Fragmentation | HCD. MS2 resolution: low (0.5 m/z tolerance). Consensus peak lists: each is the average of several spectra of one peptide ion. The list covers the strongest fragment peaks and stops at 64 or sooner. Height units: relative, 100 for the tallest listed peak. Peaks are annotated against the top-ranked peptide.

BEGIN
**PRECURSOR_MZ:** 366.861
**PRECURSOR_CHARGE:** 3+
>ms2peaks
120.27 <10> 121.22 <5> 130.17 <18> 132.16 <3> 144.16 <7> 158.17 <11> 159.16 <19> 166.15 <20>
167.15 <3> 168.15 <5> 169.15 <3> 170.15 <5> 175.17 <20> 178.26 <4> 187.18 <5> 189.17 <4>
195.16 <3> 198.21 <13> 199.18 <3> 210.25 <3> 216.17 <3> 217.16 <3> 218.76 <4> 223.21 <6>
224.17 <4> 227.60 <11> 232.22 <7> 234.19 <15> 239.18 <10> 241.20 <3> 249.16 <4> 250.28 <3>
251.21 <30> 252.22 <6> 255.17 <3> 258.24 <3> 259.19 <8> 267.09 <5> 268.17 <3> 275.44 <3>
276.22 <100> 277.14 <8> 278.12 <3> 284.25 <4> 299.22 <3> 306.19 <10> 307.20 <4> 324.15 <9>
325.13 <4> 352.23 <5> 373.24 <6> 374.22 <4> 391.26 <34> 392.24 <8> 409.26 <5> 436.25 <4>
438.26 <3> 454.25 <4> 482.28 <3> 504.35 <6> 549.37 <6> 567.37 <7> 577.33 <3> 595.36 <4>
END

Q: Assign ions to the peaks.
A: 276.22 is y2, 391.26 is y3, 251.21 is b2, 175.17 is y1, 159.16 is immonium W, 158.17 is y1-NH3, 392.24 is y3+i, 223.21 is a2, 504.35 is y4, 373.24 is y3-H2O, 352.23 is b3, 409.26 is b4, 595.36 is b5, 258.24 is y2-H2O

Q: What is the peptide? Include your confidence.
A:
1. IHTGWLDTR, probability 0.99

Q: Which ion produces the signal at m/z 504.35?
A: At m/z 504.35: y4, corresponding to the last 4 residues (LDTR), charge 1+.